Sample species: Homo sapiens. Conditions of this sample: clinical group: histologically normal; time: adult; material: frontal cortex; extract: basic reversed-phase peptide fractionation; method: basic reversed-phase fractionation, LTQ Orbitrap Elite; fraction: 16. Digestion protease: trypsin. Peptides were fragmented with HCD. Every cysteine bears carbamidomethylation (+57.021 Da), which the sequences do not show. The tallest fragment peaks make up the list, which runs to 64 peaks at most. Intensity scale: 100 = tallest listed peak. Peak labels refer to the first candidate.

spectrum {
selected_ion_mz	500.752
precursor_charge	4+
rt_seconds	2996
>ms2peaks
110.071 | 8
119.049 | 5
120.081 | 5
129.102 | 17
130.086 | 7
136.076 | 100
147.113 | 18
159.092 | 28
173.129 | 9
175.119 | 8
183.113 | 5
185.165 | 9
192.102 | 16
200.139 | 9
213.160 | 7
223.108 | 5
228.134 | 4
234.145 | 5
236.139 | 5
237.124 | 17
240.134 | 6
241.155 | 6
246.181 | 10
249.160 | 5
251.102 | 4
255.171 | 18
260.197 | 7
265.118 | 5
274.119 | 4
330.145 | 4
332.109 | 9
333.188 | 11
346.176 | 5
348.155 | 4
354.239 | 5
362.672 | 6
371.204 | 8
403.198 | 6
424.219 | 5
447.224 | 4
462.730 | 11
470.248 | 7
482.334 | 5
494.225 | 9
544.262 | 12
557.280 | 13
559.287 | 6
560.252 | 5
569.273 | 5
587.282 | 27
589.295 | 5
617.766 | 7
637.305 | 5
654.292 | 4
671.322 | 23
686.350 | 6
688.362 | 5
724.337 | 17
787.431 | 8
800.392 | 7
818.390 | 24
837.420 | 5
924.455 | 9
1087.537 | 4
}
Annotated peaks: 147.113 [y1] | 234.145 [y2] | 371.204 [y3] | 637.305 [y5] | 724.337 [y6] | 362.672 [y6++] | 837.420 [y7] | 924.455 [y8] | 462.730 [y8++] | 544.262 [y9++] | 240.134 [b2] | 424.219 [b4] | 587.282 [b5] | 686.350 [b6] | 800.392 [b7] | 129.102 [y1-H2O] | 130.086 [y1-NH3] | 223.108 [b2-NH3] | 569.273 [b5-H2O] | 559.287 [a5] | 200.139 [int. NL-CO] | 228.134 [int. NL] | 251.102 [int. SY] | 330.145 [int. PSY-H2O] | 348.155 [int. PSY] | 447.224 [int. PSYV] | 110.071 [imm H] | 136.076 [imm Y]
Hits:
#1 [Gln->pyro-Glu]-QKPSYVNLYSISHEHSK [0.99]
From protein: Protein ZNF365 (ZNF365, Q70YC5)
Location: 94-110
Measured neutral mass: 1998.979 Da